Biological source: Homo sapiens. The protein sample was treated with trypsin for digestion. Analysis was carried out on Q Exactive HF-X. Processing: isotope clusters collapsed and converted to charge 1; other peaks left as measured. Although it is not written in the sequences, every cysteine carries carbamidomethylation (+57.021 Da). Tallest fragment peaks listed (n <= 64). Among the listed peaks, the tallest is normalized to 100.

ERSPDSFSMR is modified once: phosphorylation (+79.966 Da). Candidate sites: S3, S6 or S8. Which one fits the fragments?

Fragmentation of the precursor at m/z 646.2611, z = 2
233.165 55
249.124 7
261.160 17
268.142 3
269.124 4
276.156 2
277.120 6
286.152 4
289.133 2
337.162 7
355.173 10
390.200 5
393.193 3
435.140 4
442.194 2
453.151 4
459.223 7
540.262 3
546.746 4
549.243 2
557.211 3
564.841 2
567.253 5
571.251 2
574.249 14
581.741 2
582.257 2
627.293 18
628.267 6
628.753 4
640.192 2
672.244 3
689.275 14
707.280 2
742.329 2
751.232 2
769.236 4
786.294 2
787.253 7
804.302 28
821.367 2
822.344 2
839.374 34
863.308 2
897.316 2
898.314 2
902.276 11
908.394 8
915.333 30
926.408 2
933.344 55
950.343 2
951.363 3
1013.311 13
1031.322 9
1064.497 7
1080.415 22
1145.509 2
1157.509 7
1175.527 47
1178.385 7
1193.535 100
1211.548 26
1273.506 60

S3 accounts for b3 at 453.151, y5 at 627.293 and y7 at 839.374, which S6 cannot do. b3 at 453.151, y5 at 627.293 and y7 at 839.374: consistent with S3, not with S8. The modified site is S3, giving ERS[Phospho]PDSFSMR.

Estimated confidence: 99%
Labelled peaks: b2-H2O at 268.142, b2-NH3 at 269.124, b2 at 286.152, y2-NH3 at 289.133, b3-H3PO4 at 355.173, y3 at 393.193, b3-H2O at 435.140, b3 at 453.151, y4 at 540.262, b5-H3PO4 at 567.253, y9 2+ at 581.741, y5 at 627.293, y7-H2O at 821.367, y7-NH3 at 822.344, y7 at 839.374, y8-H3PO4 at 908.394, y9-H3PO4 at 1064.497